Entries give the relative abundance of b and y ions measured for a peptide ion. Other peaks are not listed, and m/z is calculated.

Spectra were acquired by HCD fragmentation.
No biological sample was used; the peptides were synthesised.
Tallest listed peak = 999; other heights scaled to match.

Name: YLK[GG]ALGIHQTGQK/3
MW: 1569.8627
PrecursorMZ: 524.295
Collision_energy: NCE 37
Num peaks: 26
147.113 609 y1
275.171 90 y2
277.155 250 b2
332.193 330 y3
349.683 609 y6²⁺
406.225 60 y7²⁺
433.241 759 y4
434.735 320 y8²⁺
491.277 360 y9²⁺
505.793 20 b8²⁺
519.293 519 b3
526.796 440 y10²⁺
561.299 599 y5
590.330 70 b4
620.346 250 b10²⁺
647.865 280 y11²⁺
648.857 60 b11²⁺
698.358 999 y6
703.414 90 b5
704.407 90 y12²⁺
760.435 100 b6
811.442 130 y7
868.464 719 y8
873.519 50 b7
981.548 450 y9
1052.585 360 y10

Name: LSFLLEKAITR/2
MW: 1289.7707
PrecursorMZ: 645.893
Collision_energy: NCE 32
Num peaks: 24
175.119 120 y1
201.123 130 b2
276.167 90 y2
348.192 420 b3
359.216 20 y6²⁺
389.251 110 y3
415.758 160 y7²⁺
416.252 70 b7²⁺
460.288 340 y4
461.276 230 b4
472.300 300 y8²⁺
545.835 579 y9²⁺
574.360 40 b5
588.383 509 y5
589.351 589 y10²⁺
703.403 20 b6
717.425 849 y6
830.509 999 y7
831.497 340 b7
902.535 40 b8
943.594 370 y8
1015.619 20 b9
1090.662 180 y9
1177.694 80 y10

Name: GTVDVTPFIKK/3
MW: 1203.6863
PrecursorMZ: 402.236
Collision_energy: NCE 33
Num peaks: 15
147.113 210 y1
159.076 310 b2
258.145 20 b3
275.208 509 y2
316.710 310 y5²⁺
367.234 130 y6²⁺
373.172 70 b4
388.292 310 y3
472.240 10 b5
474.282 50 y8²⁺
535.360 260 y4
632.413 999 y5
733.461 420 y6
832.529 100 y7
947.556 130 y8

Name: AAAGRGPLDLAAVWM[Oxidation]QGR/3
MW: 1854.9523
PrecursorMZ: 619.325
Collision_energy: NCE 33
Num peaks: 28
143.081 140 b2
175.119 50 y1
214.119 30 b3
232.140 80 y2
347.160 190 y5²⁺
347.703 20 b8²⁺
360.199 170 y3
396.695 60 y6²⁺
405.217 250 b9²⁺
427.241 40 b5
461.759 430 b10²⁺
484.263 10 b6
497.277 230 b11²⁺
507.234 350 y4
532.796 60 b12²⁺
675.370 10 b14²⁺
693.314 989 y5
792.382 370 y6
809.426 999 b9
821.928 30 y15²⁺
857.446 100 y16²⁺
863.419 370 y7
922.510 280 b10
934.456 150 y8
993.548 240 b11
1047.540 30 y9
1064.585 380 b12
1163.653 130 b13

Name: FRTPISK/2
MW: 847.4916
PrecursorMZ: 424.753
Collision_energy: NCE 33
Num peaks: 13
147.113 639 y1
234.145 859 y2
251.642 140 b4²⁺
304.177 220 b2
347.229 30 y3
351.700 50 b6²⁺
405.224 549 b3
444.282 50 y4
502.277 80 b4
545.329 60 y5
615.361 999 b5
701.430 20 y6
702.393 430 b6

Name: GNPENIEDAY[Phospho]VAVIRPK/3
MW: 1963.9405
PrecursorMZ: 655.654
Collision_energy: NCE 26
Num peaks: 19
147.113 100 y1
172.072 225 b2
244.166 175 y2
306.713 50 y5²⁺
342.232 50 y6²⁺
391.766 25 y7²⁺
400.267 125 y3
513.351 125 y4
548.799 25 y9²⁺
606.313 125 y10²⁺
612.419 200 y5
625.294 75 b6
670.834 300 y11²⁺
683.456 150 y6
727.376 175 y12²⁺
782.525 50 y7
784.398 375 y13²⁺
848.919 125 y14²⁺
897.445 999 y15²⁺

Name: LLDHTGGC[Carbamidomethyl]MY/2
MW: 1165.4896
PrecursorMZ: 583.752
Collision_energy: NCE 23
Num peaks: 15
182.081 999 y1
227.175 70 b2
313.122 310 y2
427.695 320 b8²⁺
473.152 30 y3
493.215 120 b9²⁺
580.309 40 b5
637.330 30 b6
688.243 20 y6
694.352 60 b7
825.302 10 y7
854.383 719 b8
940.329 150 y8
985.423 539 b9
1053.413 40 y9

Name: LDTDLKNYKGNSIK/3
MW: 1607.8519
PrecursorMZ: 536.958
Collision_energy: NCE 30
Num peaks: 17
147.113 140 y1
229.118 370 b2
260.197 40 y2
330.166 40 b3
347.229 30 y3
445.193 40 b4
462.251 30 y8²⁺
482.243 20 b8²⁺
518.293 140 y5
526.298 170 y9²⁺
582.840 430 y10²⁺
640.354 160 y11²⁺
675.338 30 b12²⁺
690.878 869 y12²⁺
748.391 999 y13²⁺
923.495 210 y8
1051.589 80 y9